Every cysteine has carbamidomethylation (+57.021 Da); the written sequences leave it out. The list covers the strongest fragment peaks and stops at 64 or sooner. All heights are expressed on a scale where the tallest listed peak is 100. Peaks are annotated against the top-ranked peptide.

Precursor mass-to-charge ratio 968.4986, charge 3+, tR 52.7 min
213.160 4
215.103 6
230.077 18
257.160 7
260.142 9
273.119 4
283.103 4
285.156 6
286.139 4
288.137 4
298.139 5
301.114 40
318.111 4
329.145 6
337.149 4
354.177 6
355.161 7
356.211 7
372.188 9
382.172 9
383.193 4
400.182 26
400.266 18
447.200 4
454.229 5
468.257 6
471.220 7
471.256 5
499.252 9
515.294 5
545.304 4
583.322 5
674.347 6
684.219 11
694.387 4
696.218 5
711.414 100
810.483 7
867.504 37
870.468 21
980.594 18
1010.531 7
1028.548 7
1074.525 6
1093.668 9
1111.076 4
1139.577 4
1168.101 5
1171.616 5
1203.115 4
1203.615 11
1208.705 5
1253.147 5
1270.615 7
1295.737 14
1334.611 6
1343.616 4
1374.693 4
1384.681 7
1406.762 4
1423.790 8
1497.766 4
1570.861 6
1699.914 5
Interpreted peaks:
711.414,y6
301.114,internal DGGA
867.504,y8
400.182,b5
980.594,y9
400.266,y3
230.077,internal DGG
1295.737,y12
1203.615,y21++ 13C
1093.668,y10
499.252,b6
372.188,a5
382.172,b5-H2O
1423.790,y13
810.483,y7
356.211,y6++
1570.861,y14
285.156,internal VAN
468.257,internal PVDR
215.103,b2
329.145,b4
515.294,y4
471.256,a6
1208.705,y11
447.200,internal ANNF
1203.115,y21++
1406.762,y13-NH3
694.387,y6-NH3
Candidate: VDGGAVANNFLM[Oxidation]QFQSDILGVPVDRPK - 0.99
Modifications: oxidation on M12
Formula: C128H203N35O40S
Error: +3.2 ppm
Intensity explained: 66%
Bonds covered: 15 of 26
Measured neutral mass: 2902.474 Da

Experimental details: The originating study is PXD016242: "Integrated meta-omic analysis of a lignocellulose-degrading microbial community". Experimental condition: organism: SEM1b microbial consortium (Ruminiclostridium thermocellum, Coprothermobacter proteolyticus, Methanothermobacter thermautotrophicus and others); material: cells from culture; medium: spruce cellulose medium; time: 18 h. Cleavage enzyme: trypsin. Instrument used: Q Exactive. Fragmentation used: HCD.